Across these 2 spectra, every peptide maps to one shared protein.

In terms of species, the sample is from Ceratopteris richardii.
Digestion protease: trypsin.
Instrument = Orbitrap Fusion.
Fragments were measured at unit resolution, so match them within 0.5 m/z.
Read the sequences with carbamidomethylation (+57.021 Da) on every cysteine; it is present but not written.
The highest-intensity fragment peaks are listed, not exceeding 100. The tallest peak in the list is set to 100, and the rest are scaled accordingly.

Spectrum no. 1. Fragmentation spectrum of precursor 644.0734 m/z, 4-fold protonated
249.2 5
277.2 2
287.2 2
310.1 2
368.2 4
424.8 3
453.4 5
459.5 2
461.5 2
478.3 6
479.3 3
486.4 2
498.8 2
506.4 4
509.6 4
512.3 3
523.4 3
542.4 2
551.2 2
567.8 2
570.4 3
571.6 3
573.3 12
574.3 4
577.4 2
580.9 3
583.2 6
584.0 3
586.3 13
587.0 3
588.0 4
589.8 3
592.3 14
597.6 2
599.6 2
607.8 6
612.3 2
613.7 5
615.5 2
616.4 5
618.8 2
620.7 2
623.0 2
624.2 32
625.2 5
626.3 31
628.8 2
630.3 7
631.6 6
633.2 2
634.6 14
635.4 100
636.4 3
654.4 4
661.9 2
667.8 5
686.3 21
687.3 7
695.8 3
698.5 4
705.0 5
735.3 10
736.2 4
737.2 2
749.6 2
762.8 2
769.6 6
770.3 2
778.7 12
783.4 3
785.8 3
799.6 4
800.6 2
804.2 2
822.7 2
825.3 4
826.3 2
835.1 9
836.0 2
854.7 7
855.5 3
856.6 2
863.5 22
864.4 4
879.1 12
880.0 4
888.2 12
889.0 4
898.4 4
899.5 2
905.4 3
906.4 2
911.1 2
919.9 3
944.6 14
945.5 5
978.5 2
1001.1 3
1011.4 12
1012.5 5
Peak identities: 573.3 y5; 686.3 y6; 799.6 y7; 778.7 y13^2; 835.1 y14^2; 863.5 y15^2; 735.3 b7; 905.4 b9; 888.2 b16^2; 592.3 b16^3; 944.6 b17^2; 1011.4 y9-NH3; 879.1 b16-H2O^2; 574.3 y5 isotope; 687.3 y6 isotope; 736.2 b7 isotope; 800.6 y7 isotope; 906.4 b9 isotope; 1012.5 y9-NH3 isotope
Possible sequences:
1. HAGGPWELGLCETHQTLINNGLR (99%)

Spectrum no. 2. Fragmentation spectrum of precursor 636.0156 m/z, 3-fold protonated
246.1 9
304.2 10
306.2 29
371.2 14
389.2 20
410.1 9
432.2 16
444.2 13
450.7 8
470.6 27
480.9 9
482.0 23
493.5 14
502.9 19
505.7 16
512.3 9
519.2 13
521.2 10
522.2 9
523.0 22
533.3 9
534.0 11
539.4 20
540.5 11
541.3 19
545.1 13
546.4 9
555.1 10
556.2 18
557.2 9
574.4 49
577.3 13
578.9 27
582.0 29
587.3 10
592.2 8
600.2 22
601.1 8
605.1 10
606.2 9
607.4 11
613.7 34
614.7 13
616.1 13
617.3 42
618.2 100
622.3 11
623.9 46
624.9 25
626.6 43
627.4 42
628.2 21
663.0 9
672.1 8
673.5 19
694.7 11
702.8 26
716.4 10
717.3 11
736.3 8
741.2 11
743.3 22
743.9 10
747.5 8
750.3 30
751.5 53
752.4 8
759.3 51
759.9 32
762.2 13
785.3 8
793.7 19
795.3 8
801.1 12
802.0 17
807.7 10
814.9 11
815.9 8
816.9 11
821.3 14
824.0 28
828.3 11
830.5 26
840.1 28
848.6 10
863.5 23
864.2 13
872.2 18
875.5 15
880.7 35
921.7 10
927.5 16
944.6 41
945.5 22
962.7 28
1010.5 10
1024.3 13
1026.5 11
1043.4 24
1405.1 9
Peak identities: 389.2 y3; 830.5 y7; 944.6 y8; 1043.4 y9; 578.9 y10^2; 751.5 y13^2; 802.0 y14^2; 304.2 b3; 750.3 b7; 863.5 b8; 432.2 b8^2; 482.0 b9^2; 574.4 b11^2; 824.0 b15^2; 880.7 b16^2; 702.8 b13^2 or y12^2; 759.3 y6 or b14^2; 945.5 y8 isotope
Possible sequences:
1. FGVTPTFLVNAEQLEIK (99%)

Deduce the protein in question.
glutamate synthase (ferredoxin) (KP509_38G027700, A0A8T2Q2J3).